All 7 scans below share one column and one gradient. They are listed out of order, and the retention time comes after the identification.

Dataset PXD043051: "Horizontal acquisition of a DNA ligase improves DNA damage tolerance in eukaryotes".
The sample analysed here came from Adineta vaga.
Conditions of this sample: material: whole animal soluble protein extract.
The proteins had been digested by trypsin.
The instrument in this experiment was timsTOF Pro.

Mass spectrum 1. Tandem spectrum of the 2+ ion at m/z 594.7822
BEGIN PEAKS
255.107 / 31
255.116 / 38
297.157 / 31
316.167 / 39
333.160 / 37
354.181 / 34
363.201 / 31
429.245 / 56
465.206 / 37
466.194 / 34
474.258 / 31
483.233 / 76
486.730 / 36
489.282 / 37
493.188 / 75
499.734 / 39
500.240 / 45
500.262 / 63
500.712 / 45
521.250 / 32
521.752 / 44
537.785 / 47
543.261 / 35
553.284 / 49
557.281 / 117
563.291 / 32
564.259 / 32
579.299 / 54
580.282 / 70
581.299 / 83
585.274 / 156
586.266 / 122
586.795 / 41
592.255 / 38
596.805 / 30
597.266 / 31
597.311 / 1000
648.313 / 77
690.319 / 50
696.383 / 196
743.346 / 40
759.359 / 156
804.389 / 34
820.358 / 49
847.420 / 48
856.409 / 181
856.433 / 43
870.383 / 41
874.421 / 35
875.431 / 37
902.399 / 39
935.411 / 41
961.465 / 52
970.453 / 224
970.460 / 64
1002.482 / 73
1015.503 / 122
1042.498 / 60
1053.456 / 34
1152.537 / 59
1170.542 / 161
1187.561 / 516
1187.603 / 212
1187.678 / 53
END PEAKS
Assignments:
mz,ion
333.16,b3
363.20,y3
483.23,y4-NH3
493.19,b4
500.26,y4
521.25,y9++
564.26,a5
579.30,y5-H2O
580.28,y5-NH3
586.27,precursor-NH3++
592.26,b5
597.31,y5
696.38,y6
856.41,y7
970.45,y8
Possible identities: {"FANC[Carbamidomethyl]VPHTSR": 0.99}
Eluted at 11.5 min

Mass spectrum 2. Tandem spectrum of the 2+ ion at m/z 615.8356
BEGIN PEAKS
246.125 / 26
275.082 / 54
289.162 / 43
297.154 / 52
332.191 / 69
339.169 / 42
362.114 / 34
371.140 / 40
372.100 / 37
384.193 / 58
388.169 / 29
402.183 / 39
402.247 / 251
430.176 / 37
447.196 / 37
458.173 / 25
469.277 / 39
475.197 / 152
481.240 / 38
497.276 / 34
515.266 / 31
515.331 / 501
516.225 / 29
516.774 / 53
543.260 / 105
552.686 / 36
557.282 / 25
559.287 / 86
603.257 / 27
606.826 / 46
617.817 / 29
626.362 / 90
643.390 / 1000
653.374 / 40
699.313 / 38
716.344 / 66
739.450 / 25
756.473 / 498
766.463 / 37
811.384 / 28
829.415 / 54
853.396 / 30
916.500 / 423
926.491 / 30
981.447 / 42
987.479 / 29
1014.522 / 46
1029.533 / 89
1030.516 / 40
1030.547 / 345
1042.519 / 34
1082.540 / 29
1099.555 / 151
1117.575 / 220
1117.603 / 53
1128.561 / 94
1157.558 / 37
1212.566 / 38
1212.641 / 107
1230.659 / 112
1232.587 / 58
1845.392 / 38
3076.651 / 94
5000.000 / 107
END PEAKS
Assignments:
mz,ion
275.08,int(NC[Carbamidomethyl])
289.16,y2
297.15,b3-H2O
362.11,int(SNC[Carbamidomethyl])
402.18,int(C[Carbamidomethyl]IQ)
402.25,y3
458.17,b4-NH3
469.28,int(QILN)
475.20,b4
515.27,int(C[Carbamidomethyl]IQI)
515.33,y4
516.23,int(NC[Carbamidomethyl]IQ)
559.29,y9++
606.83,precursor-H2O++
626.36,y5-NH3
643.39,y5
699.31,b6-NH3
716.34,b6
739.45,y6-NH3
756.47,y6
829.42,b7
916.50,y7
1030.55,y8
1117.58,y9
1230.66,precursor
Possible identities: {"LSNC[Carbamidomethyl]IQILNR": 0.99}
Eluted at 42.5 min

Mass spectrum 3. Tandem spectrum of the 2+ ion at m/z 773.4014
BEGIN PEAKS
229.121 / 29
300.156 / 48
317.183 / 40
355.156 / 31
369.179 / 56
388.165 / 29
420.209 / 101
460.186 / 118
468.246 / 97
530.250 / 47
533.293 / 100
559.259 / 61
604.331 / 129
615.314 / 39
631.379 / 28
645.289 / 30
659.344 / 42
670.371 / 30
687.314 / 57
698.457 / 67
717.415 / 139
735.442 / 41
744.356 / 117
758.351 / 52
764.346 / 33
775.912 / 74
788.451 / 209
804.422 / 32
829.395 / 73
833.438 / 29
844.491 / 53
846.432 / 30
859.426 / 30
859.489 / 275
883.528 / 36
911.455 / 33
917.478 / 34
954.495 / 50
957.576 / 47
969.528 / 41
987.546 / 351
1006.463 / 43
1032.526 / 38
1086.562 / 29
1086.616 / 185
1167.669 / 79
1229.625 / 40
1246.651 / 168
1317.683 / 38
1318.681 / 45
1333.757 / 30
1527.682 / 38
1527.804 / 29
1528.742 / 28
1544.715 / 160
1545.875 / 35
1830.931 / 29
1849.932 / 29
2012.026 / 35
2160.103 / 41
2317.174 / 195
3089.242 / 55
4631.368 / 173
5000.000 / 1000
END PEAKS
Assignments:
mz,ion
229.12,b2
300.16,b3
388.17,int(C[Carbamidomethyl]VQ)
420.21,y4
460.19,b4
533.29,y5
559.26,b5
604.33,y6
615.31,y12-NH3++
659.34,y13++
687.31,b6
717.42,y7
758.35,b7
788.45,y8
829.40,b8
859.49,y9
987.55,y10
1086.62,y11
1229.63,y12-NH3
1246.65,y12
1317.68,y13
1318.68,y13 iso1
Possible identities: {"DLAC[Carbamidomethyl]VQAALALSGEK": 0.99}
Eluted at 71.8 min

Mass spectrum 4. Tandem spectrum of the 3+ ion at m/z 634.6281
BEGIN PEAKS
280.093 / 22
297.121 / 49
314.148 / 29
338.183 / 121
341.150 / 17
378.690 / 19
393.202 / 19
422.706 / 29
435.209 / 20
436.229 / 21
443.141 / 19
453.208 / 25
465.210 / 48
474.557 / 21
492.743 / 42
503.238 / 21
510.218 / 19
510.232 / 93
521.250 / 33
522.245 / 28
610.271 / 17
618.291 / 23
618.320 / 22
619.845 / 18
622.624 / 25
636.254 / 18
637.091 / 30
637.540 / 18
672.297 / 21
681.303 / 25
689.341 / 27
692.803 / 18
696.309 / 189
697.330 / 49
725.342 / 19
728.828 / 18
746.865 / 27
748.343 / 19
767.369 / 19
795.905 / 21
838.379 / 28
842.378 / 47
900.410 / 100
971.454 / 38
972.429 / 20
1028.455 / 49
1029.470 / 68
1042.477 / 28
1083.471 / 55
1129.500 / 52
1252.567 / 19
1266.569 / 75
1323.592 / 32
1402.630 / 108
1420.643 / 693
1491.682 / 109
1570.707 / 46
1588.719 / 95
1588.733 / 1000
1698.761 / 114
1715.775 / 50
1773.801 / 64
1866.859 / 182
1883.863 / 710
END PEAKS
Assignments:
mz,ion
297.12,b3-NH3
314.15,b3
338.18,y2
453.21,y3
465.21,b5-NH3
492.74,b11-H2O++
510.23,y4
521.25,b12-H2O++
618.29,b7-H2O
696.31,y5
725.34,b15++
900.41,y7
971.45,y8
1028.46,y9
1042.48,b12-NH3
1129.50,y10
1266.57,y11
1323.59,y12
1402.63,y13-H2O
1420.64,y13
1491.68,y14
1570.71,y15-H2O
1588.73,y15
1698.76,y16-H2O
1773.80,y17
Possible identities: {"QGQPAPGHTGAGFWGDYR": 0.99}
Eluted at 37.6 min

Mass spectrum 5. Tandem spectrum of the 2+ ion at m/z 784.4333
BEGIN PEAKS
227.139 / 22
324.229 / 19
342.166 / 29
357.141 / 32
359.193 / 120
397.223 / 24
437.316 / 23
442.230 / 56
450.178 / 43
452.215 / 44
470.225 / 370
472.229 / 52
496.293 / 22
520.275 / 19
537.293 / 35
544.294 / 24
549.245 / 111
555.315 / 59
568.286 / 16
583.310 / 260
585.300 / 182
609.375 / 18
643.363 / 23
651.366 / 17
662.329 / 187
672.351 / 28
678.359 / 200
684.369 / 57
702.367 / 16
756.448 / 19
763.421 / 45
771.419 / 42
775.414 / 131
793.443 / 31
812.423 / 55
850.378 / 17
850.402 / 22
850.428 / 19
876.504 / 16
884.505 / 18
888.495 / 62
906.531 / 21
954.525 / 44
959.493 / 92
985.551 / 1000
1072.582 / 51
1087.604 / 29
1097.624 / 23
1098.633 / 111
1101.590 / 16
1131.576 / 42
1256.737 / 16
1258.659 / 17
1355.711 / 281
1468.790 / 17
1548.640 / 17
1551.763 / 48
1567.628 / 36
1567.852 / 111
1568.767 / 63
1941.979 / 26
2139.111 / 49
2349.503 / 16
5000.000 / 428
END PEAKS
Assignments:
mz,ion
397.22,int(LPW)
496.29,b4
544.29,int(PWLF)
585.30,y5
609.38,b5
672.35,int(PWLFQ)
678.36,y11++
684.37,y6
756.45,b6
771.42,int(PWLFQV)
812.42,y7
884.51,b7
959.49,y8
1072.58,y9
1258.66,y10
1355.71,y11
1468.79,y12
Possible identities: {"VLPWLFQVPPTDR": 0.99}
Eluted at 85.0 min

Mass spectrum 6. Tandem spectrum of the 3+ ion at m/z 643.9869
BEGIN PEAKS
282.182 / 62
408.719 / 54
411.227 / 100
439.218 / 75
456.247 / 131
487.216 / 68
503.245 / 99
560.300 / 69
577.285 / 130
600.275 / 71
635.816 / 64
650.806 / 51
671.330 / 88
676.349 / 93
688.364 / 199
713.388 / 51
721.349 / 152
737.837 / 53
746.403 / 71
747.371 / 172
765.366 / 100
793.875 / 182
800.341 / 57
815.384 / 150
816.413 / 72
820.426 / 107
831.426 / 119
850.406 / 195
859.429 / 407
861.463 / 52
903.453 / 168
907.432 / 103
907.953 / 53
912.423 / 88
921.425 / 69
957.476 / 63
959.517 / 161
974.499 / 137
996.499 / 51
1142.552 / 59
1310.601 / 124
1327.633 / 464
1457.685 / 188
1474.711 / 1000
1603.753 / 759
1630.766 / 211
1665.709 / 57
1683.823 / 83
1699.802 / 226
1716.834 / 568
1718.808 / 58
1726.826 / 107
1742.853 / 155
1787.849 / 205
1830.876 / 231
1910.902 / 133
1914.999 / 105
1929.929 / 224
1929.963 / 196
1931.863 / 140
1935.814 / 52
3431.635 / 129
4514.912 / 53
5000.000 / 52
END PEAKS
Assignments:
mz,ion
439.22,b4-NH3
456.25,b4
503.25,y5
635.82,y12++
721.35,y7
793.88,y15-NH3++
820.43,y8
850.41,y16-NH3++
859.43,b8
907.43,y17-NH3++
957.48,y9
1142.55,y11
1310.60,y13-NH3
1327.63,y13
1457.69,y14-NH3
1474.71,y14
1603.75,y15
1699.80,y16-NH3
1716.83,y16
1726.83,b16
1830.88,y17
Possible identities: {"VNIEFGQANHVAFSPDGK": 0.99}
Eluted at 52.7 min

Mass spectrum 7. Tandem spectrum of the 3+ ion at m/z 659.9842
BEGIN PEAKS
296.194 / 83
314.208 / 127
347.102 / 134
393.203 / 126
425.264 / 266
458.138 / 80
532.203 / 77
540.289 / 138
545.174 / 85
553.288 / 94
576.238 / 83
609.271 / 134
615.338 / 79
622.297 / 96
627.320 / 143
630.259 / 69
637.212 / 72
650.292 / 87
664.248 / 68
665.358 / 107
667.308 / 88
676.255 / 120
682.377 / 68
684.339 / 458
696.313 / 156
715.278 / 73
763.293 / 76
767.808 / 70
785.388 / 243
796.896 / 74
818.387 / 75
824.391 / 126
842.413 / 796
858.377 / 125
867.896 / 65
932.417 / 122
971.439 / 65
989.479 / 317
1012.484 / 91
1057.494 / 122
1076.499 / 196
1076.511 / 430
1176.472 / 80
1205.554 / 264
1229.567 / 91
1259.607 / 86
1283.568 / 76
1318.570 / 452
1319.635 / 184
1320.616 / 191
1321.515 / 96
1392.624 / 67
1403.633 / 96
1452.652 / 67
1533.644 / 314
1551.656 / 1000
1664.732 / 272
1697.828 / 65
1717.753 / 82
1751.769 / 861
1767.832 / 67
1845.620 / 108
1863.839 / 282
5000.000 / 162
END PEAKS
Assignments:
mz,ion
296.19,b3-H2O
314.21,b3
347.10,int(C[Carbamidomethyl]GE)
393.20,y7++
425.26,y3
540.29,y4
627.32,y5
667.31,y6-NH3
684.34,y6
696.31,y13++
767.81,y14-NH3++
785.39,y7
824.39,y8-H2O
842.41,y8
971.44,b9-H2O
1076.51,y10
1205.55,y11
1533.64,y14-H2O
1551.66,y14
1664.73,y15
1751.77,y16
Possible identities: {"LISIC[Carbamidomethyl]GEESFGTGSDHIR": 0.99}
Eluted at 52.0 min